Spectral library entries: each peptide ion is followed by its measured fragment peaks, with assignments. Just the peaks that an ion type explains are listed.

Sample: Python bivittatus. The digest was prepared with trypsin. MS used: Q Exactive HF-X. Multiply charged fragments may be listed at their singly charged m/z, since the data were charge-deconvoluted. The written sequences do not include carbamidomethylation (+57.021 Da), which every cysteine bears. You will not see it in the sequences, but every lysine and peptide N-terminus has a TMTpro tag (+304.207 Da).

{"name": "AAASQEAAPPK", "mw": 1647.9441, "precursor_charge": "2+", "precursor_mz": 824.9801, "mz_values": [305.214, 348.256, 376.251, 447.288, 451.320, 518.326, 548.373, 605.357, 627.415, 645.425, 705.421, 715.407, 716.462, 733.416, 787.500, 834.465, 862.459, 905.501, 916.541, 933.496, 976.538, 1004.533, 1131.633, 1202.670, 1648.948], "intensity_values": [6, 3, 15, 12, 25, 14, 17, 8, 2, 100, 2, 2, 12, 8, 4, 2, 23, 3, 3, 35, 4, 50, 2, 2, 40], "assignment": ["tag ion", "a1", "b1", "b2", "y1", "b3", "y2", "b4", "y3-18", "y3", "a5", "b5-18", "y4", "b5", "y5", "a6", "b6", "a7", "y6", "b7", "a8", "b8", "y8", "y9", "precursor"]}
Match probability: 0.99

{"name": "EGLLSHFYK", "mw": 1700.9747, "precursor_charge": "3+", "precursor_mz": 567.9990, "mz_values": [110.072, 120.081, 136.076, 197.103, 225.098, 257.140, 285.135, 305.215, 372.167, 434.257, 451.320, 462.267, 471.272, 491.278, 576.368, 604.363, 614.384, 689.453, 717.448, 761.452, 776.484, 786.469, 804.479, 1088.606], "intensity_values": [100, 8, 3, 6, 6, 5, 6, 11, 3, 8, 26, 3, 4, 15, 12, 38, 44, 4, 29, 32, 5, 27, 44, 3], "assignment": ["H immonium", "F immonium", "Y immonium", "internal SH-28", "internal SH", "internal HF-28", "internal HF", "tag ion", "internal SHF", "b1", "y1", "b6-18^2+", "b6^2+", "b2", "a3", "b3", "y2", "a4", "b4", "y3", "a5", "b5-18", "b5", "b7"]}
Match probability: 0.99

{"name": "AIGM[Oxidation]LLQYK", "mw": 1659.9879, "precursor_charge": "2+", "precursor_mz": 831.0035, "mz_values": [136.076, 305.214, 376.251, 451.320, 489.335, 614.383, 742.437, 919.559, 983.621, 1047.619, 1108.666, 1172.668, 1221.750], "intensity_values": [32, 39, 55, 100, 43, 50, 32, 18, 17, 21, 25, 16, 17], "assignment": ["Y immonium", "tag ion", "b1", "y1", "b2", "y2", "y3", "b6", "b7-64", "b7", "y7-64", "y7", "y8-64"]}
Match probability: 0.99

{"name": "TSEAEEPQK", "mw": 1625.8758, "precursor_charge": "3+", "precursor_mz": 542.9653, "mz_values": [201.087, 226.119, 305.214, 406.262, 451.320, 475.280, 493.294, 561.368, 562.352, 579.380, 594.342, 622.337, 659.405, 665.379, 676.432, 693.374, 794.422, 822.417, 923.459, 951.459], "intensity_values": [8, 13, 30, 13, 97, 8, 11, 14, 24, 37, 11, 60, 22, 9, 100, 50, 12, 52, 15, 21], "assignment": ["internal EA", "internal PQ", "tag ion", "b1", "y1", "b2-18", "b2", "y2-18", "y2-17", "y2", "a3", "b3", "y3-17", "a4", "y3", "b4", "a5", "b5", "a6", "b6"]}
Match probability: 0.99